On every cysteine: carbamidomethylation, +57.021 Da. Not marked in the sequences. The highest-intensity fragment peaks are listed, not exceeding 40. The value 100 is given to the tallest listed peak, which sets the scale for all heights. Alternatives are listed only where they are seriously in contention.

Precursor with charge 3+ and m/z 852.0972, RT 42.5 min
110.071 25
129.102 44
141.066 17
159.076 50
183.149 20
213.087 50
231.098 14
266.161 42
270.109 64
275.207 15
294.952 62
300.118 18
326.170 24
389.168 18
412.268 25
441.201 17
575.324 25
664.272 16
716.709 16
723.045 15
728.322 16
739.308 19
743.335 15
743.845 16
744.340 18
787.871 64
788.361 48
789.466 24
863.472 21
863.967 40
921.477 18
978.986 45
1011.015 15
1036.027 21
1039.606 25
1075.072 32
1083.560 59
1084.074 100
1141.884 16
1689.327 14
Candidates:
* ASETPLDDGASKLDDLHTLYHKK, very likely
Formula: C111H176N30O39 | Explained intensity: 41% | Cleavages seen: 8 of 22 | From protein: Golgi-associated PDZ and coiled-coil motif-containing protein (GOPC, Q9HD26) | Protein's organism: Homo sapiens | Order taken from the database: A1-S2, E3-T4, P5-D8, G9-D15, L16-H17, T18-L19
Explained peaks:
- imm. H, 110.071
- y1-H2O+, 129.102
- b2-H2O+, 141.066
- b2+, 159.076
- b3-H2O+, 270.109
- y2+, 275.207
- int. PLD, 326.170
- b4+, 389.168
- y3+, 412.268
- int. PLDD, 441.201
- y4+, 575.324
- y6+, 789.466
- y15++, 863.472
- y15++ isotope, 863.967
- y8+, 1039.606
- y19++, 1083.560

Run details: Sampled organism(s): Homo sapiens. Fragmentation type: HCD.